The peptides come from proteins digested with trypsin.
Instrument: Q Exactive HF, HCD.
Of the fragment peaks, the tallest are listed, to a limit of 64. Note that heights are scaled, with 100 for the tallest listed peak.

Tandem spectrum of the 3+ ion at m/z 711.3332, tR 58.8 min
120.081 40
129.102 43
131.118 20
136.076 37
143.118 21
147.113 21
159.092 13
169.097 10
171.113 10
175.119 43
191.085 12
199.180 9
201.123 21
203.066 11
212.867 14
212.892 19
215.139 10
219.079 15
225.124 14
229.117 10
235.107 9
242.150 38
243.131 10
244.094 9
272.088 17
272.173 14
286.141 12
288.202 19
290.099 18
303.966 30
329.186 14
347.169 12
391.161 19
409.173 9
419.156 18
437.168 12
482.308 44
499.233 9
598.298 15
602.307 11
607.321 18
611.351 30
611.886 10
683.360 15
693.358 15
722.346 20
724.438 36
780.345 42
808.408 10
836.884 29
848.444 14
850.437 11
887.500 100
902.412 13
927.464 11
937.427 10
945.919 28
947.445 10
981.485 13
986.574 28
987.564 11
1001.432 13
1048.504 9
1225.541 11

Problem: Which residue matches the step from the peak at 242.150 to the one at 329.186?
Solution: Taking the difference yields 87.036, in agreement with serine (S), residue mass 87.032.

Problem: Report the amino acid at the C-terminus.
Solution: Arginine (R)

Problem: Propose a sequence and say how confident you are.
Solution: IQSMLGNYDEMKDFIGDR
Probability correct: 99%

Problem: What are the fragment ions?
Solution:
120.081  Imm-F
136.076  Imm-Y
175.119  y1
225.124  b2-NH3
242.150  b2
286.141  IGD internal
329.186  b3
347.169  y3
607.321  y5
722.346  y6
780.345  y13++
836.884  b14++
850.437  y7
902.412  y15++
937.427  y16-NH3++
945.919  y16++
981.485  y8
1001.432  y17-NH3++
1225.541  y10

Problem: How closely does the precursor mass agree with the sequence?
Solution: Calculation gives m/z 711.3311, hence an error of +3.0 ppm.

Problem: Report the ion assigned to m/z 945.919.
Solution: For m/z 945.919, the assignment is y16++: the last 16 residues (SMLGNYDEMKDFIGDR), charge 2+.

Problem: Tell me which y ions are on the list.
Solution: y1, y3, y5, y6, y7, y8, y10, y13, y15 and y16.